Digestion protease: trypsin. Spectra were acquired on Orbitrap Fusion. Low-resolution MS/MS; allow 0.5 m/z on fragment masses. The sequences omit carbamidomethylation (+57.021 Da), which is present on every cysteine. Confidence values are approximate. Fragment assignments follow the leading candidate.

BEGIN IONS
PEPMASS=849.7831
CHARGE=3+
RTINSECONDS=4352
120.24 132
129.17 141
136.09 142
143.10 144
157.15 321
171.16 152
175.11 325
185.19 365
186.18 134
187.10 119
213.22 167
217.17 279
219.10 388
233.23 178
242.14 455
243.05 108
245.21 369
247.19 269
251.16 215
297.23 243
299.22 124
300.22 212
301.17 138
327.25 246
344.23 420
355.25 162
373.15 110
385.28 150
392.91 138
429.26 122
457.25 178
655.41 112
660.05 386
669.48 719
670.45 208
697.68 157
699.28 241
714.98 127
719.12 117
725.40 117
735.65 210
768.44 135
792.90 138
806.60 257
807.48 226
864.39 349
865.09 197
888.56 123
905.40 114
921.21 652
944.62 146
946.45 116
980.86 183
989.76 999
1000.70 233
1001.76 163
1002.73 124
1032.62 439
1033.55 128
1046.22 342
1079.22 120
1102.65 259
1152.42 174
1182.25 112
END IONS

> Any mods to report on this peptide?
None to report.

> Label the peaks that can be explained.
175.11 = y1 +R; 669.48 = y7; 392.91 = y8++ +D; 864.39 = y18++; 921.21 = y19++ +L; 989.76 = y20++ +H; 1046.22 = y21++ +L; 1102.65 = y22++ +L; 1152.42 = y23++ +V; 245.21 = b2 +ML; 344.23 = b3 +V; 457.25 = b4 +L; 157.15 = y1-H2O; 217.17 = a2; 670.45 = y7 13C

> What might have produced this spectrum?
  MLVLLHLDGSSDRPATGDPVLAGGR, probability 0.99